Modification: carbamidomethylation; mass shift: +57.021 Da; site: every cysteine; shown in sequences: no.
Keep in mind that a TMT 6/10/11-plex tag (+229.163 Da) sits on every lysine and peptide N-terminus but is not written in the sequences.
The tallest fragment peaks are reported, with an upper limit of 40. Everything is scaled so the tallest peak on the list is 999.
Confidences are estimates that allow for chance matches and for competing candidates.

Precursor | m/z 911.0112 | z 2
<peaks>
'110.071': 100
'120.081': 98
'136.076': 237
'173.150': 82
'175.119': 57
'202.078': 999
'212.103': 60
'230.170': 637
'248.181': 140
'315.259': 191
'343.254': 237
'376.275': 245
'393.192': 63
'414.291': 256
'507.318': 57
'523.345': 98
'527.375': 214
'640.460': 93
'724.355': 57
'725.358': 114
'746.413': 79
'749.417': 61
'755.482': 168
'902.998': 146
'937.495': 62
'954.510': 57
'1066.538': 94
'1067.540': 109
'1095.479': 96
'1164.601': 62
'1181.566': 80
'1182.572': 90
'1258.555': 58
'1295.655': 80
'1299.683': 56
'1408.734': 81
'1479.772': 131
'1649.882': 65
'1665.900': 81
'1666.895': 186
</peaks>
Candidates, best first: {"IALIDENGNEFK": "99%"}
Theoretical neutral mass: 1820.0086 Da
Precursor mass error: -0.4 ppm
Matched intensity: 45%
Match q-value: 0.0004
Neutral mass: 1820.008 Da
What each peak is:
120.081 → immonium F
230.170 → tag ion
315.259 → a1
343.254 → b1
376.275 → y1
414.291 → b2
523.345 → y2
527.375 → b3
640.460 → b4
755.482 → b5
937.495 → y6
1066.538 → y7
1067.540 → y7 M+1
1181.566 → y8
1182.572 → y8 M+1

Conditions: Organism of origin: Chryseobacterium sp. P567. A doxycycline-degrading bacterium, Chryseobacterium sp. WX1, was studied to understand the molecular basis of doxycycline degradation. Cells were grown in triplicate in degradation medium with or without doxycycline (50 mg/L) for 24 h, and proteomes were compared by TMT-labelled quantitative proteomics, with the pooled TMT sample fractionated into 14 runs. Sample details: strain: WX1; material: cells; time: 24 h; medium: doxycycline degradation medium. The digestion used trypsin. Setup: Orbitrap Exploris 480, HCD.